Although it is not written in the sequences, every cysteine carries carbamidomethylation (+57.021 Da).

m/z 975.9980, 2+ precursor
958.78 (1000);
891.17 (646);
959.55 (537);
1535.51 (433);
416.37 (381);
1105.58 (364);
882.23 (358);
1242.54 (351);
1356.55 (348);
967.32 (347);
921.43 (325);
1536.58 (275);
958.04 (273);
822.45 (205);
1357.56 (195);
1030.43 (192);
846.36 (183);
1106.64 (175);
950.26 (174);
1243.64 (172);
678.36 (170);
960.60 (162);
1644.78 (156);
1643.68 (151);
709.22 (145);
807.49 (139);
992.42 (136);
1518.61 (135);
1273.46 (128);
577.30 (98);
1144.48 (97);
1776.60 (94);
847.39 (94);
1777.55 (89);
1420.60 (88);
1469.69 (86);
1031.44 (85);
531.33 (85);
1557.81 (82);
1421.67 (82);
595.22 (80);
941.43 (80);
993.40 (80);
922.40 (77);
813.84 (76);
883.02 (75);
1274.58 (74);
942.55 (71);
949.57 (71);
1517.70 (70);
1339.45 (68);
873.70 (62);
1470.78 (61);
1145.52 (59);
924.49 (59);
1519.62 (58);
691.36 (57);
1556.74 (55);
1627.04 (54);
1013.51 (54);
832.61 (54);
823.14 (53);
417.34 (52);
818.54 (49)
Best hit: GLHSSLNHLANEFDQIR (very high, 99%)
Modifications: none
Chemical formula: C84H131N27O27
Precursor mass error: +5.5 ppm
Bond coverage: 14 of 16
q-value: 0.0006
Protein: Mitochondrial processing peptidase (Os01g0191500, A0A8J8Y727)
Protein positions: 349-365
Measured neutral mass: 1949.981 Da
Order not shown by the fragments: G1-L2, Q15-I16
Ions assigned: 416.37 (y(3)), 531.33 (y(4)), 678.36 (y(5)), 807.49 (y(6)), 921.43 (y(7)), 992.42 (y(8)), 1105.58 (y(9)), 1242.54 (y(10)), 1356.55 (y(11)), 1469.69 (y(12)), 1556.74 (y(13)), 1643.68 (y(14)), 822.45 (y(14)(2+)), 891.17 (y(15)(2+)), 595.22 (b(6)), 709.22 (b(7)), 846.36 (b(8)), 1030.43 (b(10)), 1144.48 (b(11)), 1273.46 (b(12)), 1420.60 (b(13)), 1535.51 (b(14)), 1776.60 (b(16)), 1339.45 (y(11)-NH3), 577.30 (b(6)-H2O), 691.36 (b(7)-H2O), 941.43 (b(9)-H2O), 1013.51 (b(10)-NH3), 1517.70 (b(14)-H2O), 1518.61 (b(14)-NH3), 967.32 (parent-H2O(2+)), 417.34 (y(3) isotope), 847.39 (b(8) isotope), 922.40 (y(7) isotope), 993.40 (y(8) isotope), 1031.44 (b(10) isotope), 1106.64 (y(9) isotope), 1145.52 (b(11) isotope), 1243.64 (y(10) isotope), 1274.58 (b(12) isotope), 1357.56 (y(11) isotope), 1421.67 (b(13) isotope), 1470.78 (y(12) isotope), 1519.62 (b(14)-NH3 isotope), 1536.58 (b(14) isotope), 1644.78 (y(14) isotope), 1777.55 (b(16) isotope)

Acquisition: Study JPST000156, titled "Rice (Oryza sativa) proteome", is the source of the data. The sample analysed here came from Oryza sativa. Sample conditions: material: undifferentiated cultured cells; extract: tryptic digest; fraction: IEF fraction 4. Enzymatic digestion was performed using trypsin. MS instrument: LTQ Orbitrap. Low-resolution MS/MS; allow 0.5 m/z on fragment masses.